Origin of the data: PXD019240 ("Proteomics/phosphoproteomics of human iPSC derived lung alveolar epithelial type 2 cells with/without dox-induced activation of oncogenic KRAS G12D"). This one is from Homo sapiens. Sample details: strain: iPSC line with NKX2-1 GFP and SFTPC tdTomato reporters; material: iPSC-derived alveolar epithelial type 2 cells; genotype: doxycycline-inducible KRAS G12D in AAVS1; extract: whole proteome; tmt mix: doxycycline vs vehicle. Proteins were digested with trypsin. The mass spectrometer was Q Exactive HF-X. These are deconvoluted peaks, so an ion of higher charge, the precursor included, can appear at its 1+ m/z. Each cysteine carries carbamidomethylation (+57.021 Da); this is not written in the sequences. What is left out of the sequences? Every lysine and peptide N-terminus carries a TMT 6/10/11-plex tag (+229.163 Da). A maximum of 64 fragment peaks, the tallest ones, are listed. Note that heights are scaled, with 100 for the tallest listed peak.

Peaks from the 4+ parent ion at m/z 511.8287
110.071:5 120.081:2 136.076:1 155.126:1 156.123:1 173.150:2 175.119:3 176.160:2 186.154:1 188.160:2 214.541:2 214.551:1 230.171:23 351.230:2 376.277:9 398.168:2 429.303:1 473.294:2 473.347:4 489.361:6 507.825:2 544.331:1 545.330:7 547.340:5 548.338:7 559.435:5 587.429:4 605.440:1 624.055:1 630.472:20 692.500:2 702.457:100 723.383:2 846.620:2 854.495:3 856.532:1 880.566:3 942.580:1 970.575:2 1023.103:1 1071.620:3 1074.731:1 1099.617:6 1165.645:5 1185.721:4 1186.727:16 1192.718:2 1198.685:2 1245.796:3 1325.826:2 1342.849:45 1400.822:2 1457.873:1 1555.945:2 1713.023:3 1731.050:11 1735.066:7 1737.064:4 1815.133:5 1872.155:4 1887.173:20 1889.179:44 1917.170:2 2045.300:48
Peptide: KDPGNEVKLK
Conf.: secure
Could also be: n/a
Mods: only the fixed ones; Calculated monoisotopic mass: 2043.2864 Da; Error: -0.3 ppm; Explained intensity: 47%; Bonds covered: 9 of 9; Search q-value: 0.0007; Protein: Enoyl-CoA delta isomerase 2 (ECI2, O75521); Location: 55-64; Protein's organism: Homo sapiens; Observed mass: 2043.286 Da
Assignments: 376.277 -> y1+, 489.361 -> y2+, 846.620 -> y3+, 473.347 -> y4++, 1074.731 -> y5+, 1245.796 -> y7+, 1342.849 -> y8+, 1457.873 -> y9+, 587.429 -> b1+, 702.457 -> b2+, 856.532 -> b4+, 970.575 -> b5+, 1099.617 -> b6+, 1198.685 -> b7+, 1555.945 -> b8+, 1325.826 -> y8-NH3+, 559.435 -> a1+, 942.580 -> a5+, 1071.620 -> a6+, 398.168 -> PGNE internal, 854.495 -> PGNEVK internal, 230.171 -> whole tag